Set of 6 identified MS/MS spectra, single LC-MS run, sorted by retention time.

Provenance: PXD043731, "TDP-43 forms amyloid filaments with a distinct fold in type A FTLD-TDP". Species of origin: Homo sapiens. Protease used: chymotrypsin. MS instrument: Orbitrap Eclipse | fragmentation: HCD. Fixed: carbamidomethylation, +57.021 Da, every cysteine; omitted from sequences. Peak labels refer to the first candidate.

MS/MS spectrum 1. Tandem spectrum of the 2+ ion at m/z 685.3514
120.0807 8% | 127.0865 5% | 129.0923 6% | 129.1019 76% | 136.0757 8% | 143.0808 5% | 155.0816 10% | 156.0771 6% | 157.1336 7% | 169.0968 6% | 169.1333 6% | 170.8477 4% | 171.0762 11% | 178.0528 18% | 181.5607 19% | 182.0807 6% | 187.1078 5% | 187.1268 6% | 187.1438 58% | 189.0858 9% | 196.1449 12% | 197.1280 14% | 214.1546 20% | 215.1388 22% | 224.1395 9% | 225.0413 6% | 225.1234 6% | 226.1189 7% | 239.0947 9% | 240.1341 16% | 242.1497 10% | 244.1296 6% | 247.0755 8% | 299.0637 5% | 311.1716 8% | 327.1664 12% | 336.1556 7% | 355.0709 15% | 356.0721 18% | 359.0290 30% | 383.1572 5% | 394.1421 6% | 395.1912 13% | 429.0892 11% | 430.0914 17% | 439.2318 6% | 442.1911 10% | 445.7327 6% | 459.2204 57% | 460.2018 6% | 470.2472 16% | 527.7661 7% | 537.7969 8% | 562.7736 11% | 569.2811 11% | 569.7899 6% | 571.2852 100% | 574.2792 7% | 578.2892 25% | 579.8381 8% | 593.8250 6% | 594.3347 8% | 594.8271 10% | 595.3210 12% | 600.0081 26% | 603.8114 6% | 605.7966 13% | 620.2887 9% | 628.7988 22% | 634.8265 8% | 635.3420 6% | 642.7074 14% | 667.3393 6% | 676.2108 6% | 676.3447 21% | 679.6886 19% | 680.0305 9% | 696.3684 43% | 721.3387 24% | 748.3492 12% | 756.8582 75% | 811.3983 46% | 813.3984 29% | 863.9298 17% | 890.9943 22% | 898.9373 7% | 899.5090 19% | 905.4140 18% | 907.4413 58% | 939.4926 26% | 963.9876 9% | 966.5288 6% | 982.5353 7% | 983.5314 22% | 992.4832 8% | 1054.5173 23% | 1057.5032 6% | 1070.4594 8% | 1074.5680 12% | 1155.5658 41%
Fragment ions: {"182.0807": "y1 +Y", "439.2318": "y3 +TR", "595.3210": "y5 +GV", "696.3684": "y6 +T", "811.3983": "y7 +D", "939.4926": "y8 +K", "470.2472": "y8++", "1054.5173": "y9 +D", "527.7661": "y9++", "1155.5658": "y10 +T", "578.2892": "y10++", "634.8265": "y11++ +L", "215.1388": "b2 +TL", "569.2811": "y10-H2O++", "197.1280": "b2-H2O", "187.1438": "a2", "676.3447": "precursor-H2O++", "460.2018": "internal TDKD", "136.0757": "imm. Y"}
Putative IDs: {"TLTDKDTGVTRY": "99%"}
Modified residues: none | Mass error: -0.2 ppm | Species: Homo sapiens | Residues the ladder does not order: G8-V9, T10-R11

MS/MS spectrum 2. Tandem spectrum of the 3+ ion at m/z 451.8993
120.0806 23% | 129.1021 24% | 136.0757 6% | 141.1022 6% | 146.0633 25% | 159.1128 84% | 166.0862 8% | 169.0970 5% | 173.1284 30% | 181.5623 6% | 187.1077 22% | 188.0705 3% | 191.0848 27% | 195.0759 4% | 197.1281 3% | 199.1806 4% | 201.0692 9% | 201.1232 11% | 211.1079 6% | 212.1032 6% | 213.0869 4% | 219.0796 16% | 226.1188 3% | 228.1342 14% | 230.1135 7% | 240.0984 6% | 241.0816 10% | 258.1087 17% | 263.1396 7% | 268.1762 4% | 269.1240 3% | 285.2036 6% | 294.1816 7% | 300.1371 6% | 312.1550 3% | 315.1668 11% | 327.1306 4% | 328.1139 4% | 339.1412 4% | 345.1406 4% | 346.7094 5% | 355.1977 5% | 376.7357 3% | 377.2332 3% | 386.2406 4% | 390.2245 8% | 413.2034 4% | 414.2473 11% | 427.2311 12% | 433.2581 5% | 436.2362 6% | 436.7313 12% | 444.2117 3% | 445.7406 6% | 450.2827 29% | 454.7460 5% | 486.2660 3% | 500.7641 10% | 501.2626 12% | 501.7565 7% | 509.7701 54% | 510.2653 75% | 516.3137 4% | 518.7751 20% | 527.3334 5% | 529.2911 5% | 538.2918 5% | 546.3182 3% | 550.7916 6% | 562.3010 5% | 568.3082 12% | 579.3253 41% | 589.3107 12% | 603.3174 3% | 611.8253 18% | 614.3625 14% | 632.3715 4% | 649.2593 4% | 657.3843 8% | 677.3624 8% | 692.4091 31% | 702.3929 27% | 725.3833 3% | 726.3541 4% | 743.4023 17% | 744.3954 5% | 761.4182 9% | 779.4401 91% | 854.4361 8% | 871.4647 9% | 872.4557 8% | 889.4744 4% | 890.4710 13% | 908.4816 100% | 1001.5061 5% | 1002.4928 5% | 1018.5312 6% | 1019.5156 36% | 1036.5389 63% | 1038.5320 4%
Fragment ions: {"166.0862": "y1 +F", "294.1816": "y2 +K", "450.2827": "y3 +R", "579.3253": "y4 +E", "692.4091": "y5 +L", "346.7094": "y5++", "779.4401": "y6 +S", "390.2245": "y6++", "908.4816": "y7 +E", "454.7460": "y7++", "1036.5389": "y8 +Q", "518.7751": "y8++", "568.3082": "y9++ +V", "611.8253": "y10++ +S", "219.0796": "b2 +MS", "433.2581": "y3-NH3", "562.3010": "y4-NH3", "890.4710": "y7-H2O", "445.7406": "y7-H2O++", "1018.5312": "y8-H2O", "1019.5156": "y8-NH3", "509.7701": "y8-H2O++", "510.2653": "y8-NH3++", "603.3174": "y10-NH3++", "201.0692": "b2-H2O", "300.1371": "b3-H2O", "191.0848": "a2", "159.1128": "internal SV-CO", "169.0970": "internal SV-H2O", "173.1284": "internal SL-CO", "187.1077": "internal SV", "201.1232": "internal SL", "228.1342": "internal VQ", "230.1135": "internal QE-CO", "240.0984": "internal QE-H2O", "258.1087": "internal QE", "285.2036": "internal RK", "315.1668": "internal SVQ", "327.1306": "internal QES-H2O", "345.1406": "internal QES", "414.2473": "internal ERK", "444.2117": "internal SVQE", "486.2660": "internal SLER", "527.3334": "internal LERK", "120.0806": "imm. F"}
Putative IDs: {"MSVQESLERKF": "99%"}
Modified residues: none | Mass error: +0.2 ppm | Species: Homo sapiens | Residues the ladder does not order: none

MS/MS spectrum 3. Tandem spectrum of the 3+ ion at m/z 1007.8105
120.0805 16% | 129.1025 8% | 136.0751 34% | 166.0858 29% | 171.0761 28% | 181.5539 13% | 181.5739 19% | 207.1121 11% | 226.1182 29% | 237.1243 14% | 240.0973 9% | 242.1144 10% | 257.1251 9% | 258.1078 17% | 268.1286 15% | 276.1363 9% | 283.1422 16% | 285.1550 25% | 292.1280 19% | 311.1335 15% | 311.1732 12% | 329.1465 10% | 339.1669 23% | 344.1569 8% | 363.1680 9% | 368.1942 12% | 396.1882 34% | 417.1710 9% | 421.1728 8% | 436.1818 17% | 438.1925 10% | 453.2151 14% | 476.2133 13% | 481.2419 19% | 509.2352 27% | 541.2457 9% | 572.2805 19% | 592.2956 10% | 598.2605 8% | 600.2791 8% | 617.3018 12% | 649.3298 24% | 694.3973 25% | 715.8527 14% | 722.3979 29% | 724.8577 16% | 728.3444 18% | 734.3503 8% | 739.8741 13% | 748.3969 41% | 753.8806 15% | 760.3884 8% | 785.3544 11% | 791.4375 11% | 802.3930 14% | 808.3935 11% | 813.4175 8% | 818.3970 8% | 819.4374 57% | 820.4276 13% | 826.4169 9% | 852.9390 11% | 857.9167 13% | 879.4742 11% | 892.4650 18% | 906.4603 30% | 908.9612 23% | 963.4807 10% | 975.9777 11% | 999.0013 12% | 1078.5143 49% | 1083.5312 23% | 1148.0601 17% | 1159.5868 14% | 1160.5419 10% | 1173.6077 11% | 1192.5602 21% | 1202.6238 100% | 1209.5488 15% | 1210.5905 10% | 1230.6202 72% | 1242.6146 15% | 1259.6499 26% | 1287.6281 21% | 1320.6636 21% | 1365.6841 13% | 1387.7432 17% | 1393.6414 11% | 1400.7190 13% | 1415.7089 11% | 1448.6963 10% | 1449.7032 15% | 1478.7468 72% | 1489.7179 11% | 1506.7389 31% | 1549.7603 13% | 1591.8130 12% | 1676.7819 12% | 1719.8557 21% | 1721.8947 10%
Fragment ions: {"166.0858": "y1 +F", "237.1243": "y2 +A", "649.3298": "b5", "748.3969": "b6 +V", "819.4374": "b7 +A", "906.4603": "b8 +S", "963.4807": "b9 +G", "1078.5143": "b10 +D", "1192.5602": "b11 +N", "1320.6636": "b12 +K", "1448.6963": "b13 +Q", "724.8577": "b13++", "1549.7603": "b14 +T", "975.9777": "b18++", "1083.5312": "b20++ +SQ", "476.2133": "y4-H2O", "715.8527": "b13-H2O++", "791.4375": "a7", "311.1335": "internal QEA-H2O", "329.1465": "internal QEA", "344.1569": "internal SQQ", "363.1680": "internal QAY", "417.1710": "internal SNSQ", "421.1728": "internal YQE", "120.0805": "imm. F", "136.0751": "imm. Y", "1449.7032": "b13 iso1"}
Putative IDs: {"RYLSEVASGDNKQTTVSNSQQAYQEAF": "99%"}
Modified residues: none | Mass error: -0.5 ppm | Species: Homo sapiens | Residues the ladder does not order: R1-E5, T15-N18, S19-Q20, Q21-E25

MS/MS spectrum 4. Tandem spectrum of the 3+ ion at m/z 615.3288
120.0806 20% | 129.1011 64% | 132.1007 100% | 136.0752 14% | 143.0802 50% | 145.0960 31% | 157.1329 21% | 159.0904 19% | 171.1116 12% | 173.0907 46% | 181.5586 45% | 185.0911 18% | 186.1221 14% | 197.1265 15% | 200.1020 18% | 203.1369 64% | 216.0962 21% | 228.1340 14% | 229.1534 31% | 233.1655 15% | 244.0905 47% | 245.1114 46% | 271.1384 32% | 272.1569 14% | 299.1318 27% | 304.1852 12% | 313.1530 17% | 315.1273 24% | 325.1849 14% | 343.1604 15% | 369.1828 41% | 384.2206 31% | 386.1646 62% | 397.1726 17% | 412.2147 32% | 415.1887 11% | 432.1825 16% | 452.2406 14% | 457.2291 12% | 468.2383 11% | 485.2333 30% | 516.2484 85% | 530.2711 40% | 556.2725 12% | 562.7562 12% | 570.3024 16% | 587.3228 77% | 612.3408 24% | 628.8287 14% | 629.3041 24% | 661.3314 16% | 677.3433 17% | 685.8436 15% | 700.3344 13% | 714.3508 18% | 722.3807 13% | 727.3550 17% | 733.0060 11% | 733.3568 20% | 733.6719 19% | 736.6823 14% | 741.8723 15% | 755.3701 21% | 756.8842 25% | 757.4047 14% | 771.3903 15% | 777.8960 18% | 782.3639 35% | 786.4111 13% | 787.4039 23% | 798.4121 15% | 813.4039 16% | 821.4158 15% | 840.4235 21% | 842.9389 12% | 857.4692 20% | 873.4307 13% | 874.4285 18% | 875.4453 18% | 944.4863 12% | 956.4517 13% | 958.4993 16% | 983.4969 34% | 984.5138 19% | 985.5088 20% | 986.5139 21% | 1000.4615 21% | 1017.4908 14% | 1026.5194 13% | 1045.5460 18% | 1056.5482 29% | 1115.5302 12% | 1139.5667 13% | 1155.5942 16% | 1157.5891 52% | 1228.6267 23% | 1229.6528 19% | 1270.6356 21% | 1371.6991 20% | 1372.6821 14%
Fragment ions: {"132.1007": "y1 +L", "203.1369": "y2 +A", "304.1852": "y3 +T", "787.4039": "y14++", "143.0802": "b2 +AA", "271.1384": "b3 +Q", "386.1646": "b4 +D", "485.2333": "b5 +V", "556.2725": "b6 +A", "840.4235": "b8 +QR", "1000.4615": "b9 +C", "629.3041": "b11++ +KE", "685.8436": "b12++ +L", "714.3508": "b13++ +G", "821.4158": "b15++ +IT", "986.5139": "y9-H2O", "842.9389": "y15-NH3++", "272.1569": "internal GIT", "315.1273": "internal AQD", "343.1604": "internal QDV"}
Putative IDs: {"AAQDVAQRCKELGITAL": "99%"}
Modified residues: only the fixed ones | Mass error: +1.3 ppm | Species: Homo sapiens | Residues the ladder does not order: Q7-R8, K10-E11

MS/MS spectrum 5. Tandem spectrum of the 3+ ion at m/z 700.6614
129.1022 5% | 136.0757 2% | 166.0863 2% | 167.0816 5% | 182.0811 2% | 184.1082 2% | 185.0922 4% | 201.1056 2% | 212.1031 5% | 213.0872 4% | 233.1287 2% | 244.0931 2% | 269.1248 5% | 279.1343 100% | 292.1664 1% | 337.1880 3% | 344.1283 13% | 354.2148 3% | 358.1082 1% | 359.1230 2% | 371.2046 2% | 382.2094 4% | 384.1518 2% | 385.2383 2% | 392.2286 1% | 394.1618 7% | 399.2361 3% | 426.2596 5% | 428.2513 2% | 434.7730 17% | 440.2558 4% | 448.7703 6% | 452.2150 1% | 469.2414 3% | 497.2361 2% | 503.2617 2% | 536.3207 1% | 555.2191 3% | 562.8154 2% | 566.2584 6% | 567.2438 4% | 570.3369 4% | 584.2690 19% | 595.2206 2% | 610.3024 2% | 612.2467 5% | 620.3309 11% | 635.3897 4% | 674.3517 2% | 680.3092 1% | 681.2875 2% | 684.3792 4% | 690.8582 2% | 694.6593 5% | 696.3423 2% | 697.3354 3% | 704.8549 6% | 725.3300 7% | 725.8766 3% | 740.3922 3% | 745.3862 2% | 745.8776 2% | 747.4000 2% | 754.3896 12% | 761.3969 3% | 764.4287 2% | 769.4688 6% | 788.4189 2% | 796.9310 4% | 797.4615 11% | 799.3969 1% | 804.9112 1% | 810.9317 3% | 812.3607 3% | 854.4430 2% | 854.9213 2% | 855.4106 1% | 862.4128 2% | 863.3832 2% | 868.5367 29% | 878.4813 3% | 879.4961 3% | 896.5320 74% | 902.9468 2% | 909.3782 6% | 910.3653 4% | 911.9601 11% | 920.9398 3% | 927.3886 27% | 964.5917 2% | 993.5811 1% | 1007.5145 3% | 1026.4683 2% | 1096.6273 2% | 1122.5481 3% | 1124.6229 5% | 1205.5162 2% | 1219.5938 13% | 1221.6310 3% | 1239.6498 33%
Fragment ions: {"166.0863": "y1 +F", "536.3207": "y4 +RTL", "635.3897": "y5 +V", "764.4287": "y6 +E", "878.4813": "y7 +N", "1007.5145": "y8 +E", "1122.5481": "y9 +D", "1219.5938": "y10 +P", "610.3024": "y10++", "674.3517": "y11++ +K", "799.3969": "y13++ +SY", "920.9398": "y15++ +DQ", "747.4000": "y6-NH3", "854.9213": "y14-NH3++", "358.1082": "b3-NH3", "863.3832": "b7-H2O", "694.6593": "precursor-H2O+++", "136.0757": "imm. Y"}
Putative IDs: {"QMDQSYKPDENEVRTLF": "90%"}
Modified residues: none | Mass error: -0.3 ppm | Species: Homo sapiens | Residues the ladder does not order: Q1-M2, D3-Q4, S5-Y6, R14-L16
Probable co-eluting peptide: VRDAKNLVPMDPNGLSDPY (3+, m/z 701.02): y1 182.0811, y2 279.1343, b3 371.2046, y3 394.1618, b5 570.3369, b6 684.3792, b7 797.4615, b8 896.5320, b9 993.5811, b10 1124.6229, y11 1205.5162, b11 1239.6498

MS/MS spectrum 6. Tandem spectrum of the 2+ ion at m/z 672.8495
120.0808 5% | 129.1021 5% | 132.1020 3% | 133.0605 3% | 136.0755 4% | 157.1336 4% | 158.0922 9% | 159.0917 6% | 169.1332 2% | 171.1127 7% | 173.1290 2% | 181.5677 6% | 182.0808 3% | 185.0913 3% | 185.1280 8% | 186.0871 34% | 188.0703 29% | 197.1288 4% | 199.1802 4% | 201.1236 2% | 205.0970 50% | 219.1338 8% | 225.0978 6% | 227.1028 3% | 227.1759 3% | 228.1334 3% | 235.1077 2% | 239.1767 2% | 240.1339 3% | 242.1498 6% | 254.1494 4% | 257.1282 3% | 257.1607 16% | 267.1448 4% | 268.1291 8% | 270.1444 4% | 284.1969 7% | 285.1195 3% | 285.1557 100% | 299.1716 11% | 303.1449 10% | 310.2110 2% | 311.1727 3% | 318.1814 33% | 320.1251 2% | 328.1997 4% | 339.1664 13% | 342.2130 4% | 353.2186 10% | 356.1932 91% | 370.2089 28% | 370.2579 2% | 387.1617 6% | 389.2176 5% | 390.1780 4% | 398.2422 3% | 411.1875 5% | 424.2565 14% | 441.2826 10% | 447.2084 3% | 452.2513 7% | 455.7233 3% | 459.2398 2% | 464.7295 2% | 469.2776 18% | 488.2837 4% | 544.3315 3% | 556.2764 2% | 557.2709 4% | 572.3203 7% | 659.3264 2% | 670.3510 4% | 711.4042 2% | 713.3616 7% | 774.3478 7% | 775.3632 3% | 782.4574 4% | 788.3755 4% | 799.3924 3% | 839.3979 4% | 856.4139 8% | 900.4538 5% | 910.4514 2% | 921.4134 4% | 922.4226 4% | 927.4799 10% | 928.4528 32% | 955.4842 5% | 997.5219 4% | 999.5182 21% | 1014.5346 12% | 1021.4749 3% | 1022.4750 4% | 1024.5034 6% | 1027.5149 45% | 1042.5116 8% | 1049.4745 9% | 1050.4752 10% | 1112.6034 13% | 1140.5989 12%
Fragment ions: {"205.0970": "y1 +W", "318.1814": "y2 +I", "488.2837": "y4 +AV", "228.1334": "b2 +NL", "713.3616": "b6", "928.4528": "b9 +GSA", "464.7295": "b9++", "1027.5149": "b10 +V", "1140.5989": "b11 +I", "839.3979": "b8-H2O", "910.4514": "b9-H2O", "455.7233": "b9-H2O++", "900.4538": "a9", "999.5182": "a10", "1112.6034": "a11", "284.1969": "internal AVI", "387.1617": "internal RDD", "159.0917": "imm. W"}
Putative IDs: {"NLVRDDGSAVIW": "99%"}
Modified residues: none | Mass error: +0.8 ppm | Species: Homo sapiens | Residues the ladder does not order: N1-L2, V3-D6, G7-S8